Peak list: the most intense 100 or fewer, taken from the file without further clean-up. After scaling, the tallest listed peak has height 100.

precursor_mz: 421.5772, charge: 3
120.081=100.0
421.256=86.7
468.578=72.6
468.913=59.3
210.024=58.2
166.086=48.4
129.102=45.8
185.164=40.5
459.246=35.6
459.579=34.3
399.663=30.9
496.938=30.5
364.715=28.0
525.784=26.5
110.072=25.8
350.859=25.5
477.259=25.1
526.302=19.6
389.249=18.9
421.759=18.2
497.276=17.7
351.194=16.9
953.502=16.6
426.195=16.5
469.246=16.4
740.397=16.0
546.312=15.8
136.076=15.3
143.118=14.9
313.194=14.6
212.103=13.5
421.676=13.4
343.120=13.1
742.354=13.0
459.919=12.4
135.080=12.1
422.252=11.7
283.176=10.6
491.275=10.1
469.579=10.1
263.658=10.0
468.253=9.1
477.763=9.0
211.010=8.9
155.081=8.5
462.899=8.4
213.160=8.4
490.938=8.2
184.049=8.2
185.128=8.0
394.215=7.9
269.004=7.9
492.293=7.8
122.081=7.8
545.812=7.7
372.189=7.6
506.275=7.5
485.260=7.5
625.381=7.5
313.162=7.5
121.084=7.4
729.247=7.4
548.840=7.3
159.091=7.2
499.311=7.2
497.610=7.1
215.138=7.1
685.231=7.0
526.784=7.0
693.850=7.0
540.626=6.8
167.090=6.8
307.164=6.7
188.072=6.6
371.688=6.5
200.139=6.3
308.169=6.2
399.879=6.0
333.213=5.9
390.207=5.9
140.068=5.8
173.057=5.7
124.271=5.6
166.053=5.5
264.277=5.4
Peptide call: VLPGGVDVHTRL
How sure: 99%
Formula: C56H95N17O16
Error: -3.6 ppm
Explained intensity: 22%
Bond coverage: 6 of 11
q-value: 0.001
From protein: Dihydropyrimidinase-related protein 4 (DPYSL4, O14531)
Position in protein: 65-76
Protein's organism: Homo sapiens
Termini: one end was not made by the enzyme
Ion assignments: 110.07 imm. H, 185.16 a2, 212.10 int. PGG, 213.16 b2, 263.66 y4^2, 313.19 y5^2, 350.86 y10^3, 351.19 y10^3 M+1, 389.25 y3, 426.20 int. PGGVD, 468.25 y9-18^2, 477.26 y9^2, 477.76 y9^2 M+1, 525.78 y10^2, 526.30 y4, 625.38 y5, 740.40 y6, 953.50 y9

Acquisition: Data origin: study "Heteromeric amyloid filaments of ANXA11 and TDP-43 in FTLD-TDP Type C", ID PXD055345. Species sampled: Homo sapiens. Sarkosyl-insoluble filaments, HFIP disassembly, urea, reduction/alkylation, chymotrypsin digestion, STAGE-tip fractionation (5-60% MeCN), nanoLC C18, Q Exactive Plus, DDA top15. Experimental condition: material: prefrontal cortex, sarkosyl-insoluble filament extract; clinical group: FTLD-TDP type C; extract: sarkosyl-insoluble, chymotrypsin digest; fraction: 5. enzyme=chymotrypsin. The mass spectrometer used was Q Exactive Plus, with HCD as the fragmentation method.